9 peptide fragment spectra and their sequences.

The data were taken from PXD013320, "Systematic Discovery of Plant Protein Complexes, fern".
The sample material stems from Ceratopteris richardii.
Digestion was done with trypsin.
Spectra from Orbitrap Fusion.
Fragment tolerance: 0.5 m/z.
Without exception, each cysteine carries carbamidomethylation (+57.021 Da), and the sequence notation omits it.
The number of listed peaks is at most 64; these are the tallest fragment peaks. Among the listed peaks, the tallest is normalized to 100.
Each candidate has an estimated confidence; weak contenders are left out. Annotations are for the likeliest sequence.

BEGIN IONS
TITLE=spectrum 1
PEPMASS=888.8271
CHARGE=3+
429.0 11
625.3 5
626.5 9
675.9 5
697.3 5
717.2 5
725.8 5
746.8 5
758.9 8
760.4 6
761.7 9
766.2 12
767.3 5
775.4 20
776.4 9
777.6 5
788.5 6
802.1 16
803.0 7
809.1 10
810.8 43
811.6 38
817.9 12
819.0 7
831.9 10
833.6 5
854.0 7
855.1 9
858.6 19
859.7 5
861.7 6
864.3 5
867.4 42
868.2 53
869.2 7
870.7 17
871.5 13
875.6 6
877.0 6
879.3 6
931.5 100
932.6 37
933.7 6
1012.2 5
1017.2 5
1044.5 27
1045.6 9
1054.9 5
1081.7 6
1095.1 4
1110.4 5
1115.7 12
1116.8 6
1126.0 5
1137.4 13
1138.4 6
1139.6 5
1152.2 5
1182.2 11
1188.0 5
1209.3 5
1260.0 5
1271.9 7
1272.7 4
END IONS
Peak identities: y9 = 931.5; y10 = 1044.5; y11 = 1115.7; y13 = 1271.9; b16^2 = 775.4; b17^2 = 810.8; b18^2 = 867.4; y7-17 = 760.4; b17-18^2 = 802.1; b18-18^2 = 858.6; y9 iso1 = 932.6; y10 iso1 = 1045.6; y11 iso1 = 1116.8; y13 iso1 = 1272.7
Assignment: AASDITHLVVATLTGVAIPGADVMLTK, probability 90%
Formula: C118H202N30O37S; Theoretical neutral mass: 2663.4568 Da

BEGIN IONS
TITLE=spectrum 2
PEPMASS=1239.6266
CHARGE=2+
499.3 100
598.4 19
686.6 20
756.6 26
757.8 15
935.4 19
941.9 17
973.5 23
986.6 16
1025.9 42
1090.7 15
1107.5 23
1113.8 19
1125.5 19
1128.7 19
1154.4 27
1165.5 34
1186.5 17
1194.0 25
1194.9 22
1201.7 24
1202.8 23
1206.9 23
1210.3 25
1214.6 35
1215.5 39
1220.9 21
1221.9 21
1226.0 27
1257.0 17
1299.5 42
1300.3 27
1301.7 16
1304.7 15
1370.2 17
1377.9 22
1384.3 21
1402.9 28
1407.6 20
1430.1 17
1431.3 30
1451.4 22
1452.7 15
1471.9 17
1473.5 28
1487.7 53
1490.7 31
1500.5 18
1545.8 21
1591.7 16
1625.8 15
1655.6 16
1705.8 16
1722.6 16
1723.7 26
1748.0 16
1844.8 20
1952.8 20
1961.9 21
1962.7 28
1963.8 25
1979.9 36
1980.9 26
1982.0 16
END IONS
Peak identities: y5 = 499.3; y6 = 598.4; y8 = 756.6; y11 = 1113.8; y13 = 1299.5; y15 = 1487.7; b16 = 1722.6; b19 = 1979.9; b9-18 = 973.5; b19-18 = 1961.9; y8 iso1 = 757.8; b19 iso1 = 1980.9
Assignment: TIMTLSSWATSSVEEVASVGPGIR, probability 90%
Formula: C107H176N28O37S; Theoretical neutral mass: 2477.2472 Da

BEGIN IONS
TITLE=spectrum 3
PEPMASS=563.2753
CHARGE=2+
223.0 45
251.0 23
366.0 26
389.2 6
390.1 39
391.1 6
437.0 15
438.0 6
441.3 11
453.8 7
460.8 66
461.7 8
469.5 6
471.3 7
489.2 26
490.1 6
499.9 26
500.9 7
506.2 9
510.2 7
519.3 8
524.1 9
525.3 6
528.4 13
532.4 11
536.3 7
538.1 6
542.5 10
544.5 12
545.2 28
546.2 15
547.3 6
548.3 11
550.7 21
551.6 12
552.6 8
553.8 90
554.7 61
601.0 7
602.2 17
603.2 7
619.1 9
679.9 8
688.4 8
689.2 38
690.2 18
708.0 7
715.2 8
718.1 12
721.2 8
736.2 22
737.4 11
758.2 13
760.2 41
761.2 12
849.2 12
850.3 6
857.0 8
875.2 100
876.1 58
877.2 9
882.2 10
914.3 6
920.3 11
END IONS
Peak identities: y4 = 390.1; y5 = 489.2; y6 = 602.2; y7 = 689.2; y8 = 760.2; y9 = 875.2; b2 = 251.0; b3 = 366.0; b4 = 437.0; b5 = 524.1; b7 = 736.2; b6-18 = 619.1; b7-18 = 718.1; a2 = 223.0; prec-18^2 = 553.8; y4 iso1 = 391.1; y5 iso1 = 490.1; y6 iso1 = 603.2; y7 iso1 = 690.2; y8 iso1 = 761.2; y9 iso1 = 876.1
Assignment: SYDASLVGADK, probability 99%
Formula: C48H76N12O19; Theoretical neutral mass: 1124.5350 Da

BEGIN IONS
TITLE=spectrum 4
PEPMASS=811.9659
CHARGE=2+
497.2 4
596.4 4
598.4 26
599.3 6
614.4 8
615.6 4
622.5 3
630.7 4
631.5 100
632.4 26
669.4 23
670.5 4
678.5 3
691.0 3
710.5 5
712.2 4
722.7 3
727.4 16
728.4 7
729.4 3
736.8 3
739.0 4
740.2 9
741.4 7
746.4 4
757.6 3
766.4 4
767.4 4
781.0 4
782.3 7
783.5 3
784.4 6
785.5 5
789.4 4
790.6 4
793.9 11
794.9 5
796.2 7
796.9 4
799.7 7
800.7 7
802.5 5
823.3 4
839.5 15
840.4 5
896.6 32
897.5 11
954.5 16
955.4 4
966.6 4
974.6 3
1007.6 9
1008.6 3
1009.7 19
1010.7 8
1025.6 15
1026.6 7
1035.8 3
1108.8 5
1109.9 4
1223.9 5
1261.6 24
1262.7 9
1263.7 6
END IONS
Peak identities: y6 = 598.4; y7 = 669.4; y9 = 839.5; y10 = 896.6; y11 = 1009.7; y12 = 1108.8; b7 = 614.4; b8 = 727.4; b9 = 784.4; b11 = 954.5; b12 = 1025.6; b6-18 = 497.2; b7-18 = 596.4; b9-18 = 766.4; b10-18 = 823.3; b12-18 = 1007.6; y6 iso1 = 599.3; y7 iso1 = 670.5; b8 iso1 = 728.4; y9 iso1 = 840.4; y10 iso1 = 897.5; b11 iso1 = 955.4; b12-18 iso1 = 1008.6; y11 iso1 = 1010.7; b12 iso1 = 1026.6; y12 iso1 = 1109.9
Assignment: TGGLADVIGGLAPALAAR, probability 90%
Formula: C71H123N21O22; Theoretical neutral mass: 1621.9152 Da

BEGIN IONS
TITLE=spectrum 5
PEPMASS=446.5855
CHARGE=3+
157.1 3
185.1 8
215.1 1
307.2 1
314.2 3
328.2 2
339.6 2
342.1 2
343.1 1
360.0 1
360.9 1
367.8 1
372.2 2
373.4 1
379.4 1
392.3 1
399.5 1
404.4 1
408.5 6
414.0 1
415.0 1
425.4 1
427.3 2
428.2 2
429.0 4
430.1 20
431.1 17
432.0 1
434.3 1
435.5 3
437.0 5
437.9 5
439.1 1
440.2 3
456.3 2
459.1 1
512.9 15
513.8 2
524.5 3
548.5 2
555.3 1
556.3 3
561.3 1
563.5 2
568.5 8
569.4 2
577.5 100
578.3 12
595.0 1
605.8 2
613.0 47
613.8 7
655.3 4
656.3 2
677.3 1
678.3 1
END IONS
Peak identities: y6 = 655.3; y6^2 = 328.2; y9^2 = 512.9; y10^2 = 577.5; y11^2 = 613.0; b2 = 185.1; b3 = 314.2; y10-18^2 = 568.5; a2 = 157.1; y6 iso1 = 656.3
Assignment: IAEIQKPGEPQK, probability 99%
Formula: C59H100N16O19; Theoretical neutral mass: 1336.7351 Da

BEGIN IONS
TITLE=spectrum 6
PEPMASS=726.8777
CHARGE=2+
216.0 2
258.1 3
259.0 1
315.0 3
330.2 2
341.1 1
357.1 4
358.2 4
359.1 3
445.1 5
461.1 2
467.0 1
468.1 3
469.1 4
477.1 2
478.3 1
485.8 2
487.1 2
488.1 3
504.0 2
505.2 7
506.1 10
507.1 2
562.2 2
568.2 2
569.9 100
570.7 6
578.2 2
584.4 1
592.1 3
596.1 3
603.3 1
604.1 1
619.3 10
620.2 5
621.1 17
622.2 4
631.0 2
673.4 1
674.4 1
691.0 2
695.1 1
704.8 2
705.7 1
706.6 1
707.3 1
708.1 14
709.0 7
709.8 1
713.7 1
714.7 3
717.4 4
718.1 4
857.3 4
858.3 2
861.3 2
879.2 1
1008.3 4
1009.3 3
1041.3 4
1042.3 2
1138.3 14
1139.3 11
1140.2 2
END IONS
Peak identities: y4 = 445.1; y5 = 592.1; y8 = 857.3; y10 = 1041.3; y11 = 1138.3; y11^2 = 569.9; y12^2 = 619.3; b3 = 315.0; b6 = 596.1; b9 = 861.3; b10 = 1008.3; b6-18 = 578.2; a6 = 568.2; y8 iso1 = 858.3; b10 iso1 = 1009.3; y10 iso1 = 1042.3; y11 iso1 = 1139.3
Assignment: TNVPPSPPAFPSNK, probability 90%
Formula: C66H101N17O20; Theoretical neutral mass: 1451.7409 Da

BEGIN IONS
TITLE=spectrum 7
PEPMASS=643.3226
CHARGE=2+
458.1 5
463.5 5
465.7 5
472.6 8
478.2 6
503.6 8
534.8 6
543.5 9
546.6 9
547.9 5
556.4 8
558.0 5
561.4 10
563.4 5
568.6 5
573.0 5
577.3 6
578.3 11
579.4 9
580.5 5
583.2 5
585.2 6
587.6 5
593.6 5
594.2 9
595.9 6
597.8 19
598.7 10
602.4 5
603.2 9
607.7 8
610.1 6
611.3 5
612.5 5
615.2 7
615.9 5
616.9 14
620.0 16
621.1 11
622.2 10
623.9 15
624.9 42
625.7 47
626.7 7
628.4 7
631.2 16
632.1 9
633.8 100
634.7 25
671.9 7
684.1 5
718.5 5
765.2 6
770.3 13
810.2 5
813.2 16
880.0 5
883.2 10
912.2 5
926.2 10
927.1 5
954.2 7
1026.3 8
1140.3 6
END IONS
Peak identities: y7 = 813.2; y8 = 926.2; b6 = 770.3; b7 = 883.2; b8 = 954.2; b5-18 = 615.2; y8 iso1 = 927.1
Assignment: VMELCHIAANK, probability 90%
Formula: C54H92N16O16S2; Theoretical neutral mass: 1284.6319 Da

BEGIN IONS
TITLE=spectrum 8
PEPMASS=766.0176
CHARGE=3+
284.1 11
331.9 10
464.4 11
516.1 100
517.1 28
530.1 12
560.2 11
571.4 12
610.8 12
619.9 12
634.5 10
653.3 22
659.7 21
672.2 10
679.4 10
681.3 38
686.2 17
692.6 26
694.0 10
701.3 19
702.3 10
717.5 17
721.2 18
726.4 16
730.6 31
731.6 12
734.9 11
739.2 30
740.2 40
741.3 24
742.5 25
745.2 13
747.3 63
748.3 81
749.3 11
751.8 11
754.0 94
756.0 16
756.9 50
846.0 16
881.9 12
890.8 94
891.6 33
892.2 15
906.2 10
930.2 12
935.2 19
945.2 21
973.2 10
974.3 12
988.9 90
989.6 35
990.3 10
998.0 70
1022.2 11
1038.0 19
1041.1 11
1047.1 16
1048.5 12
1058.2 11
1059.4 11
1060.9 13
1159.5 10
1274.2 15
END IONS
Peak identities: y3 = 331.9; y5 = 516.1; y9 = 935.2; y10 = 1022.2; y12^2 = 619.9; y19^2 = 998.0; b9 = 945.2; b10 = 1058.2; b11 = 1159.5; b13^2 = 681.3; b17^2 = 890.8; b3-18 = 284.1; b13-18^2 = 672.2; b17-18^2 = 881.9; b20-18^2 = 1038.0; b20^2 or y20^2 = 1047.1; y5 iso1 = 517.1
Assignment: TTVPM(+15.99)NADVLTDSGTNM(+15.99)PSQGK, probability 99%
Formula: C92H154N26O38S2; Theoretical neutral mass: 2295.0359 Da

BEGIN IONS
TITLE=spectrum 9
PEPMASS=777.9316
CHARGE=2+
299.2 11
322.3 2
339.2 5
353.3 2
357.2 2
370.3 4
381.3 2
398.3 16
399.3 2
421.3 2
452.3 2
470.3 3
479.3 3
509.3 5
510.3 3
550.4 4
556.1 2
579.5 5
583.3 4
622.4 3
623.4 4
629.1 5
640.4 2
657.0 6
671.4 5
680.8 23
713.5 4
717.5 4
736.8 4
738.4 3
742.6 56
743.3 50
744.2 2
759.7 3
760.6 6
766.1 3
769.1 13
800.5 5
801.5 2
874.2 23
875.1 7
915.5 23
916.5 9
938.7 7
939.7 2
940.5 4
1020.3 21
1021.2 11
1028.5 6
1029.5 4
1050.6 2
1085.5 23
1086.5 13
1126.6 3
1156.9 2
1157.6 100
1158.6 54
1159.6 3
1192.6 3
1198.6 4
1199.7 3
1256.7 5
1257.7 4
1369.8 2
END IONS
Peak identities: y6 = 717.5; y10 = 1157.6; y10^2 = 579.5; y11 = 1256.7; y12 = 1369.8; b3 = 299.2; b4 = 398.3; b10 = 1050.6; b4-17 = 381.3; a4 = 370.3; prec-18^2 = 769.1; b4 iso1 = 399.3; y10 iso1 = 1158.6; y11 iso1 = 1257.7
Assignment: GQLVPDDIVIQMVK, probability 90%
Formula: C69H119N17O21S; Theoretical neutral mass: 1553.8487 Da